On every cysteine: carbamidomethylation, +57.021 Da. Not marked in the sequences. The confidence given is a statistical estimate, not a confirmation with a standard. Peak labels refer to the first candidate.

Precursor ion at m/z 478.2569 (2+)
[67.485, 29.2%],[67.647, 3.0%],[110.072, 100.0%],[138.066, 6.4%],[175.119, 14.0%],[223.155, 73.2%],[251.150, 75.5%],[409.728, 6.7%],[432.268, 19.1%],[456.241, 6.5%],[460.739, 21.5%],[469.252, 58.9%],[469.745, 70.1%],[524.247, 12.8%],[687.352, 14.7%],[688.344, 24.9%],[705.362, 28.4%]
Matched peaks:
mz,ion
110.07,imm. H
251.15,b(2)
223.16,a(2)
469.75,prec-NH3²⁺
469.25,prec-H2O²⁺
705.36,y(6)
688.34,y(6)-NH3
432.27,y(3)
687.35,y(6)-H2O
175.12,y(1)
524.25,b(5)
409.73,y(7)²⁺
Match: HLSADRTR (99%)
Modifications: none; Formula: C38H66N16O13; Mass error: -0.3 ppm; Intensity explained: 88%; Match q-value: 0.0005; Source protein: Isoleucine--tRNA ligase (ileS, Q88Q92); Taxon: Pseudomonas putida; Precursor neutral mass: 954.499 Da; Residues the ladder does not order: S3-D5, R6-T7

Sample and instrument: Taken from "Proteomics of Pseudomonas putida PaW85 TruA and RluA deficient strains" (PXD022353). Taxon: Pseudomonas putida KT2440. Conditions of this sample: strain: PaW85 (KT2440 isogenic); material: whole cells; genotype: wild type; medium: M9 glucose + casamino acids; time: mid-log phase. The enzyme used for digestion was trypsin. Acquisition instrument: LTQ Orbitrap XL.